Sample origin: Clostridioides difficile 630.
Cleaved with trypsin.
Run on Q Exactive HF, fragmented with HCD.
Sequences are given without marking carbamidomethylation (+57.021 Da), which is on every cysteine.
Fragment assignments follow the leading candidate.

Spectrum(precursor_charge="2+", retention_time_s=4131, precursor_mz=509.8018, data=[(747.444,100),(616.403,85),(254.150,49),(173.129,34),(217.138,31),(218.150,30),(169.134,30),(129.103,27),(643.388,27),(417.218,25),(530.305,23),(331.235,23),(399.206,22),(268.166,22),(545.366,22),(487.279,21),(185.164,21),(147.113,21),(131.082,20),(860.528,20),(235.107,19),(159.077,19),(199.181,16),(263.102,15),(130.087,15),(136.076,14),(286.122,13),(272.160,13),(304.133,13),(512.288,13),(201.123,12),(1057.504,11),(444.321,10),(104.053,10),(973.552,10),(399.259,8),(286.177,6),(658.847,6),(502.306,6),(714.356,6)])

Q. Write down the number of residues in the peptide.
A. It has 10 residues.

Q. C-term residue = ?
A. K = lysine.

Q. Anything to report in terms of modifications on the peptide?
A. Nope.

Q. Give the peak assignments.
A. 147.113 (y1) | 218.150 (y2) | 331.235 (y3) | 444.321 (y4) | 545.366 (y5) | 616.403 (y6) | 747.444 (y7) | 860.528 (y8) | 159.077 (b2) | 272.160 (b3) | 129.103 (y1-H2O) | 130.087 (y1-NH3) | 201.123 (y2-NH3) | 254.150 (b3-H2O) | 131.082 (a2) | 268.166 (internal ATL-H2O) | 286.122 (internal MAT-H2O) | 286.177 (internal ATL) | 304.133 (internal MAT) | 399.259 (internal ATLI) | 417.218 (internal IMAT) | 104.053 (immonium M)

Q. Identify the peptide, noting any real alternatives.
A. ASIMATLIAK (prob. 99%)

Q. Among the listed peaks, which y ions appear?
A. y1, y2, y3, y4, y5, y6, y7 and y8.

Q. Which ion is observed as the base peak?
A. m/z 747.444 is y7: the last 7 residues (MATLIAK), charge 1+.